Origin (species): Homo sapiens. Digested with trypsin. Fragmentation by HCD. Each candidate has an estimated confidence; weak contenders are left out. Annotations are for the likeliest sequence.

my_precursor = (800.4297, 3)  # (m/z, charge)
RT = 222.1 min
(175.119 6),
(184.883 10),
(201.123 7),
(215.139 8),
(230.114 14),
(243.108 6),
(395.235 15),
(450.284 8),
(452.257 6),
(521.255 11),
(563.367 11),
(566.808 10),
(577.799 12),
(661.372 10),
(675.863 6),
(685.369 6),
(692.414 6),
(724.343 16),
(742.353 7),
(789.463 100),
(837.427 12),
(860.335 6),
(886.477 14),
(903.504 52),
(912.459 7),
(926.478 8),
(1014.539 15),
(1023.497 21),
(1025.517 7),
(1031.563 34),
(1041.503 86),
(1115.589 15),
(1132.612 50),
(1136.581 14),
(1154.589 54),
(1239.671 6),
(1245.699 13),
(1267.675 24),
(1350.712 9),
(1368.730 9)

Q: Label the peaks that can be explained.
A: int(LT) 215.139, int(TQ) 230.114, int(QN) 243.108, y6 2+ 395.235, y3 450.284, y7 2+ 452.257, b9 2+ 521.255, y4 563.367, y9 2+ 566.808, b10 2+ 577.799, b12-H2O 2+ 675.863, y5 692.414, b6-H2O 724.343, b6 742.353, y6 789.463, b7-H2O 837.427, y7-NH3 886.477, y7 903.504, b8 926.478, y8-NH3 1014.539, b9-H2O 1023.497, y8 1031.563, b9 1041.503, y9-NH3 1115.589, y9 1132.612, b10-H2O 1136.581, b10 1154.589, a11 1239.671, y10 1245.699, b11 1267.675, b12-H2O 1350.712, b12 1368.730

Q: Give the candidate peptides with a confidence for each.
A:
1. EPLRMDLADLLTQNPELFRK (confident)

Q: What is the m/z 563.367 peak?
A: Identity of m/z 563.367: y4 - the last 4 residues (LFRK), charge 1+.

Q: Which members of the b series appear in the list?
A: b6, b8, b9, b10, b11 and b12.

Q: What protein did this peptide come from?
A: Ubiquitin/ISG15-conjugating enzyme E2 L6 (UBE2L6, O14933), residues 119 to 138.